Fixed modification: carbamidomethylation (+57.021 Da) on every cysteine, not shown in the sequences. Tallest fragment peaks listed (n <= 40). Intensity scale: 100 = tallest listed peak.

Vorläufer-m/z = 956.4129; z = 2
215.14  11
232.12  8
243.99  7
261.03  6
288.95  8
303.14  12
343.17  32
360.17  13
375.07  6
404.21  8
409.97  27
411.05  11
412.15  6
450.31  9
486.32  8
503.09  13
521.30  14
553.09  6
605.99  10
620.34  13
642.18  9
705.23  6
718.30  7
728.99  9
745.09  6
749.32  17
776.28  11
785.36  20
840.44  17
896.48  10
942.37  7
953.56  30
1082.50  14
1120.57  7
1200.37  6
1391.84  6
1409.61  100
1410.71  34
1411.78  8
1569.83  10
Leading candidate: VDQCPDDEGFEVAFAGR
Match probability: 0.99
Modifications: only the fixed ones | Chemical formula: C81H118N22O30S | Error: +0.4 ppm | Precursor neutral mass: 1910.811 Da | Residues the ladder does not order: V1-D2, P5-D7, G16-R17
Marked peaks:
232.12	y2
303.14	y3
450.31	y4
521.30	y5
620.34	y6
749.32	y7
896.48	y8
953.56	y9
1082.50	y10
1409.61	y13
705.23	y13²⁺
1569.83	y14
785.36	y14²⁺
215.14	b2
343.17	b3
503.09	b4
776.28	y14-H2O²⁺
840.44	y15-H2O²⁺
486.32	b4-NH3
942.37	b8-NH3
1410.71	y13 M+1

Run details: Protease used: trypsin. Instrument = Orbitrap Fusion; fragmentation = HCD. Fragments were measured at unit resolution, so match them within 0.5 m/z.